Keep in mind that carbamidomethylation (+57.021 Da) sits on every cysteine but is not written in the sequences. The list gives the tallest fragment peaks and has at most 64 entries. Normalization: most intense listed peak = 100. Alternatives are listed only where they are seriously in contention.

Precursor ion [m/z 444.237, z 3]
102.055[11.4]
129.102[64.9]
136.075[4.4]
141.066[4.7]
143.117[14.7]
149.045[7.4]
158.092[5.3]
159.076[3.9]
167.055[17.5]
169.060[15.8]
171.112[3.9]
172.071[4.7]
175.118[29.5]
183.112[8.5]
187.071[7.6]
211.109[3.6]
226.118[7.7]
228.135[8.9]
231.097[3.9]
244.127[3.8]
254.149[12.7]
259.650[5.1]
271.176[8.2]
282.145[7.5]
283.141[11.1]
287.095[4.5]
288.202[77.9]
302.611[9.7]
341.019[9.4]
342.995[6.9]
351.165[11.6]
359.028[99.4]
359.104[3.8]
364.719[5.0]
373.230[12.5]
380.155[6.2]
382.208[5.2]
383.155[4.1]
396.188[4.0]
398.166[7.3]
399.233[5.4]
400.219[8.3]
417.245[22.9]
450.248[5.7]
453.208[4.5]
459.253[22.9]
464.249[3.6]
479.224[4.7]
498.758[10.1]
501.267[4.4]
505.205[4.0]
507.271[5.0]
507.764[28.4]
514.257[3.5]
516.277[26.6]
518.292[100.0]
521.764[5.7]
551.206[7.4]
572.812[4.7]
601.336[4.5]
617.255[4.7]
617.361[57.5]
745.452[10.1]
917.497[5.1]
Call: EGLNGDKVTEIR
Certainty: near certain
Modifications: none
Molecular formula: C55H95N17O21
Theoretical neutral mass: 1329.6888 Da
Share of listed intensity explained: 61%
Bond coverage: 10 of 11
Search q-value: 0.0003
Protein match: Nephrocystin 3-like N-terminal domain-containing protein (ASPBRDRAFT_211648, A0A1L9U3L0)
Precursor neutral mass: 1329.689 Da
Order not shown by the fragments: G5-D6
Peak labels: y1 +R at 175.118; y2 +I at 288.202; y3 +E at 417.245; y4 +T at 518.292; y4²⁺ at 259.650; y5 +V at 617.361; y6 +K at 745.452; y6²⁺ at 373.230; y8 +GD at 917.497; y8²⁺ at 459.253; y9²⁺ +N at 516.277; y10²⁺ +L at 572.812; y11²⁺ +G at 601.336; b2 +EG at 187.071; y1-NH3 at 158.092; y2-NH3 at 271.176; y3-H2O at 399.233; y3-NH3 at 400.219; y4-NH3 at 501.267; y6-NH3²⁺ at 364.719; y8-H2O²⁺ at 450.248; y9-H2O²⁺ at 507.271; y9-NH3²⁺ at 507.764; b2-H2O at 169.060; b3-H2O at 282.145; b4-H2O at 396.188; b5-H2O at 453.208; a1 at 102.055; a2 at 159.076; int GL-CO at 143.117; int GL at 171.112; int NG at 172.071; int LN at 228.135; int TE at 231.097; int DK at 244.127; int NGD at 287.095

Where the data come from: Sample from Aspergillus brasiliensis CBS 101740. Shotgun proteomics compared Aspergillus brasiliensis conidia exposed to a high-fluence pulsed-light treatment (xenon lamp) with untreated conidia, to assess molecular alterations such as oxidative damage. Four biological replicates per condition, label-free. Sample details: strain: CBS 101740; material: conidia; treatment: untreated control; dose: 0 J/cm2. Peptides were produced with trypsin as the protease. Instrument: Q Exactive HF.